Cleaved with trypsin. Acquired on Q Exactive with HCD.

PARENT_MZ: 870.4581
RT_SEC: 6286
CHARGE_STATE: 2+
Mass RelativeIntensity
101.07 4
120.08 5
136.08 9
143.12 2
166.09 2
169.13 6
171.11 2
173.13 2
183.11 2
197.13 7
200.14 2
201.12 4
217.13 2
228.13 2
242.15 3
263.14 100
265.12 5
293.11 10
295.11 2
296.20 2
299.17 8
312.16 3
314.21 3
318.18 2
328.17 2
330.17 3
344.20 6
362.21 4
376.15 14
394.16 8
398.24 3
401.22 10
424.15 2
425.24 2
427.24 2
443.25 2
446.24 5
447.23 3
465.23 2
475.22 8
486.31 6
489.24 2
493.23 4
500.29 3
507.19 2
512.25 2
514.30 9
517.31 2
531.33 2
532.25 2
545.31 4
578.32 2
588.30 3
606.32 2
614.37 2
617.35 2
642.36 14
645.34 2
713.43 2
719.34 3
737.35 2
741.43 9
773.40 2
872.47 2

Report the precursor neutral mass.
1738.902 Da = 2 × (m/z − 1.00728).

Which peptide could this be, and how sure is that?
YETVIMPVFGIQVPF
Chance of being right: 0.99

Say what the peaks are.
166.09 -> y1, 263.14 -> y2, 362.21 -> y3, 293.11 -> b2, 394.16 -> b3, 493.23 -> b4, 606.32 -> b5, 737.35 -> b6, 344.20 -> y3-H2O, 376.15 -> b3-H2O, 475.22 -> b4-H2O, 588.30 -> b5-H2O, 719.34 -> b6-H2O, 265.12 -> a2, 465.23 -> a4, 143.12 -> GI-CO internal, 169.13 -> PV-CO internal, 171.11 -> GI internal, 173.13 -> TV-CO internal, 183.11 -> TV-H2O internal, 197.13 -> PV internal, 200.14 -> QV-CO internal, 201.12 -> TV internal, 228.13 -> QV internal, 242.15 -> IQ internal, 296.20 -> TVI-H2O internal, 299.17 -> GIQ internal, 312.16 -> ETV-H2O internal, 314.21 -> TVI internal, 318.18 -> FGI internal, 328.17 -> MPV internal, 330.17 -> ETV internal, 398.24 -> GIQV internal, 401.22 -> PVFG internal, 443.25 -> ETVI internal, 446.24 -> FGIQ internal, 514.30 -> PVFGI internal, 642.36 -> PVFGIQ internal, 101.07 -> immonium Q, 120.08 -> immonium F, 136.08 -> immonium Y

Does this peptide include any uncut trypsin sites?
No site was missed.

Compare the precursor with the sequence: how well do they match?
Expected m/z 870.4575; deviation +0.7 ppm.

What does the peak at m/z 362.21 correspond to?
m/z 362.21 is identified as y3, representing the last 3 residues (VPF), charge 1+.